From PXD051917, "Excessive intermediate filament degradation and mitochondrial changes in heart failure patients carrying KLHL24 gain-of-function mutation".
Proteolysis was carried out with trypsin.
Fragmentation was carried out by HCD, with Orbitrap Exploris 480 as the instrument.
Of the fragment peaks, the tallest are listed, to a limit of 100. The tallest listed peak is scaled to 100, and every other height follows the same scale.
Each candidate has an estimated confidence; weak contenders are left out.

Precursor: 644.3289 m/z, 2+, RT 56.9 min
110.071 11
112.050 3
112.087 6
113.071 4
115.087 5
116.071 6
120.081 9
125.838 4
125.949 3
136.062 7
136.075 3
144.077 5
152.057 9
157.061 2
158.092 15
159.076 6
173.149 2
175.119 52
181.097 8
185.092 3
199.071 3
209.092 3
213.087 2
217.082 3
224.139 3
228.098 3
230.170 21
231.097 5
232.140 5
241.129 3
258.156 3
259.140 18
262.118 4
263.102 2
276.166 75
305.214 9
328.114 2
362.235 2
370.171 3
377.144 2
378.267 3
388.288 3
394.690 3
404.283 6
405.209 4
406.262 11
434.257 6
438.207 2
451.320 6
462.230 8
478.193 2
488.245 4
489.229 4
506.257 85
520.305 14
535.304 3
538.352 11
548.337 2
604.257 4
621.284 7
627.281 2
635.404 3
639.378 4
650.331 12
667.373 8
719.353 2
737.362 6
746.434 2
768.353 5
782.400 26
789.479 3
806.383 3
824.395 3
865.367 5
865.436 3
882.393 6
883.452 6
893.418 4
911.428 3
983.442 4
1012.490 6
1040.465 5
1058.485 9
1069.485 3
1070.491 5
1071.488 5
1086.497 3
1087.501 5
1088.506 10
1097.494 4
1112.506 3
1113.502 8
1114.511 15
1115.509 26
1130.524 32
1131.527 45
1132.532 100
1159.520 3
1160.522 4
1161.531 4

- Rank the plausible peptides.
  {"(tmtpro)-TNFDTETR": "99%"}

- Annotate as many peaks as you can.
  y(1)+ +R 175.119; y(2)+ +T 276.166; y(3)+ +E 405.209; y(4)+ +T 506.257; y(5)+ +D 621.284; y(6)+ +F 768.353; y(7)+ +N 882.393; b(1)+ +(tmtpro)-T 406.262; b(2)+ +N 520.305; b(3)+ +F 667.373; b(4)+ +D 782.400; b(5)+ +T 883.452; b(6)+ +E 1012.490; y(1)-NH3+ 158.092; y(2)-H2O+ 258.156; y(2)-NH3+ 259.140; y(4)-H2O+ 488.245; y(4)-NH3+ 489.229; y(5)-NH3+ 604.257; y(7)-NH3+ 865.367; b(5)-H2O+ 865.436; a(1)+ 378.267; a(3)+ 639.378; int DT-H2O 199.071; int TE-H2O 213.087; int DT 217.082; int TE 231.097; int NF 262.118; int FD 263.102; int NFD 377.144; int NFDT 478.193; immonium R-NH3 112.087; immonium F 120.081; whole tag 305.214

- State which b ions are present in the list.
  b1, b2, b3, b4, b5 and b6.

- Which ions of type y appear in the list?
  y1, y2, y3, y4, y5, y6 and y7.